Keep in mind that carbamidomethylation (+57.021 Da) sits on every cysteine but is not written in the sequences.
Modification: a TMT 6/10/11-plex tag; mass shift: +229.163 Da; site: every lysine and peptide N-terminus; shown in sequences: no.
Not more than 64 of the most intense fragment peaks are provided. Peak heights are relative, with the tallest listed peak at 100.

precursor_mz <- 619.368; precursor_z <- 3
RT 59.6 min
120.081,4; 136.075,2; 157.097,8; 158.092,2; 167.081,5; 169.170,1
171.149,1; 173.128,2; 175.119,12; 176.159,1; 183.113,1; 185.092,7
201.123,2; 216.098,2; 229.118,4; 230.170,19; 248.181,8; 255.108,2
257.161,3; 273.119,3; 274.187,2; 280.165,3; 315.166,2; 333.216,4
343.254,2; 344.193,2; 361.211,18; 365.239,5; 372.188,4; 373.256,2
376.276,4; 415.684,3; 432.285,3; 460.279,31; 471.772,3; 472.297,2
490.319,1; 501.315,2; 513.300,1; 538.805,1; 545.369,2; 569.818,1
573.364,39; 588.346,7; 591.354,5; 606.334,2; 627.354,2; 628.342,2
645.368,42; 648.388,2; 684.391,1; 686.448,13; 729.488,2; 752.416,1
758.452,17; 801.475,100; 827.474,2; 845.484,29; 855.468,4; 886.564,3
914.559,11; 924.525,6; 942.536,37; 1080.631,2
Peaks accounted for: 157.097 int(PS-28), 158.092 y1-17, 167.081 int(PS-18), 173.128 int(SI-28), 175.119 y1, 183.113 int(SI-18), 185.092 int(PS), 201.123 int(SI), 216.098 int(SQ), 229.118 int(LD), 230.170 tag ion, 255.108 int(GSQ-18), 257.161 y2-17, 273.119 int(GSQ), 274.187 y2, 315.166 int(SQV), 333.216 a1, 361.211 b1, 372.188 int(GSQV), 373.256 y3, 432.285 a2, 460.279 b2, 471.772 y9^2, 501.315 y4, 545.369 a3, 573.364 b3, 588.346 y5, 627.354 y6-18, 628.342 y6-17, 645.368 y6, 686.448 b4, 758.452 y7, 801.475 b5, 827.474 y8-18, 845.484 y8, 886.564 a6, 914.559 b6, 924.525 y9-18, 942.536 y9, 1080.631 b8-18
Interpretation: MVLLDLPSIGSQVVR
P(correct): 0.99
PTMs: only the fixed ones; Calculated monoisotopic mass: 1855.0804 Da; Explained intensity: 88%; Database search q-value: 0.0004; Neutral mass: 1855.082 Da; Order not fixed by the main ion series: none

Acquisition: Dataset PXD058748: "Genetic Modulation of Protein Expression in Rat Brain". Sample organism: Rattus norvegicus. The digestion used trypsin. Fragmentation by HCD; spectra measured on Orbitrap Fusion.